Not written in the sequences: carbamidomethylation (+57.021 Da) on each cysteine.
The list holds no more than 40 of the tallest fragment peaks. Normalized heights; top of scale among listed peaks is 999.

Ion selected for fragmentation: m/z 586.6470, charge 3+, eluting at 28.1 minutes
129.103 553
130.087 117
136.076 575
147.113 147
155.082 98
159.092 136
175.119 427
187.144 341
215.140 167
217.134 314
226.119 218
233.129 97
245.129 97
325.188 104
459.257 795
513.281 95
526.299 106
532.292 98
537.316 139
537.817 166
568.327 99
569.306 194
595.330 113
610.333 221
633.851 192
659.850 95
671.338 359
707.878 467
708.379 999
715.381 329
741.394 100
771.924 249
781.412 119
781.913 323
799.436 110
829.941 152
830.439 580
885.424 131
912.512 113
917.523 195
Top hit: YPGAVATWLKPDPSQK
P(correct): 90%
Modifications: none; Formula: C82H124N20O23; Calculated monoisotopic mass: 1756.9148 Da; Bonds covered: 6 of 15; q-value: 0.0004; Measured neutral mass: 1756.919 Da
Labelled peaks: 147.113 = y1, 459.257 = y4, 671.338 = y6, 799.436 = y7, 912.512 = y8, 532.292 = y15^3+, 129.103 = y1-18, 130.087 = y1-17, 233.129 = a2, 226.119 = PGA internal, 325.188 = PGAV internal, 136.076 = imm. Y, 159.092 = imm. W

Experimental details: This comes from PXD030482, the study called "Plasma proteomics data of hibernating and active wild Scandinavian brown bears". Organism(s): Ursus arctos arctos. EDTA plasma denatured with deoxycholate, reduced, alkylated, 50K MWCO filtration, permeate trypsin digested, StageTip desalted; nanoLC (C18, 60 min gradient) Q Exactive HF, data-dependent top-20 HCD, positive mode. Sample conditions: material: blood plasma (EDTA); extract: 50K MWCO filter permeate. Digestion: trypsin. How were the spectra acquired? On Q Exactive HF, using HCD.